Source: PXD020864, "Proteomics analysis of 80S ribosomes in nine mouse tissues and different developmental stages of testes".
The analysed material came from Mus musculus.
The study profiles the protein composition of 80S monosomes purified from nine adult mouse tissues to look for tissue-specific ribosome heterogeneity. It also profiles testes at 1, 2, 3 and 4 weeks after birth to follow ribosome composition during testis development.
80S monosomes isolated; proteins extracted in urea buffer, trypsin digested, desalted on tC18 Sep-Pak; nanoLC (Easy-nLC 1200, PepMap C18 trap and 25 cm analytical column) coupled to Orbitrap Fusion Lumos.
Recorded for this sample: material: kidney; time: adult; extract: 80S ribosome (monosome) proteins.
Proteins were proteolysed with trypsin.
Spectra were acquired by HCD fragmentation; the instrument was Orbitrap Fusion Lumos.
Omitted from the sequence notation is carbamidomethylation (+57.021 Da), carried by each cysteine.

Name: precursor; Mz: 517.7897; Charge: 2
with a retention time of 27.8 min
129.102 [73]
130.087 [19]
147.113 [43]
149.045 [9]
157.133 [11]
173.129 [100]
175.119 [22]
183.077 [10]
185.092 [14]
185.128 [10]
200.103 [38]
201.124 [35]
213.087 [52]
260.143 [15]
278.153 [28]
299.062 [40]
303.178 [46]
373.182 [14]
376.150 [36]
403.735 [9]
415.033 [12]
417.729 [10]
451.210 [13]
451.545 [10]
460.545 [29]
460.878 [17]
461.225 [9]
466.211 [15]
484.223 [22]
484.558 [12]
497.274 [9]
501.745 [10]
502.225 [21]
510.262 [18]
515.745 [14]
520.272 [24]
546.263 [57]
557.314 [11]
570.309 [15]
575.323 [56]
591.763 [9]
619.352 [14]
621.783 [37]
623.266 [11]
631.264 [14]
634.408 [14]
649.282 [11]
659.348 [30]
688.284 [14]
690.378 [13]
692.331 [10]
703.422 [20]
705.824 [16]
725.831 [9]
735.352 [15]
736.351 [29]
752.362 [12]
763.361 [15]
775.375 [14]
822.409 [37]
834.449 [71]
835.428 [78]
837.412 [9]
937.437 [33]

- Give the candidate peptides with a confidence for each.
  {"SIMKPMSLK": "very high, 99%"}

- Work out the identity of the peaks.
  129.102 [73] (y1-H2O)
130.087 [19] (y1-NH3)
147.113 [43] (y1)
149.045 [9] (unknown)
157.133 [11] (unknown)
173.129 [100] (a2)
175.119 [22] (unknown)
183.077 [10] (unknown)
185.092 [14] (unknown)
185.128 [10] (unknown)
200.103 [38] (unknown)
201.124 [35] (b2)
213.087 [52] (unknown)
260.143 [15] (unknown)
278.153 [28] (unknown)
299.062 [40] (unknown)
303.178 [46] (unknown)
373.182 [14] (unknown)
376.150 [36] (unknown)
403.735 [9] (unknown)
415.033 [12] (unknown)
417.729 [10] (y7²⁺)
451.210 [13] (unknown)
451.545 [10] (unknown)
460.545 [29] (unknown)
460.878 [17] (unknown)
461.225 [9] (unknown)
466.211 [15] (unknown)
484.223 [22] (unknown)
484.558 [12] (unknown)
497.274 [9] (unknown)
501.745 [10] (unknown)
502.225 [21] (unknown)
510.262 [18] (unknown)
515.745 [14] (unknown)
520.272 [24] (unknown)
546.263 [57] (unknown)
557.314 [11] (b5)
570.309 [15] (unknown)
575.323 [56] (y5)
591.763 [9] (unknown)
619.352 [14] (unknown)
621.783 [37] (unknown)
623.266 [11] (unknown)
631.264 [14] (unknown)
634.408 [14] (unknown)
649.282 [11] (unknown)
659.348 [30] (unknown)
688.284 [14] (unknown)
690.378 [13] (unknown)
692.331 [10] (unknown)
703.422 [20] (y6)
705.824 [16] (unknown)
725.831 [9] (unknown)
735.352 [15] (unknown)
736.351 [29] (unknown)
752.362 [12] (unknown)
763.361 [15] (unknown)
775.375 [14] (b7)
822.409 [37] (unknown)
834.449 [71] (y7)
835.428 [78] (unknown)
837.412 [9] (unknown)
937.437 [33] (unknown)

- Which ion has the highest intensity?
  The peak at m/z 173.129 is a2: the first 2 residues (SI), charge 1+, minus CO.

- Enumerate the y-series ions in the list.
  y1, y5, y6 and y7.

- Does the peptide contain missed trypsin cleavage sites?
  It has none.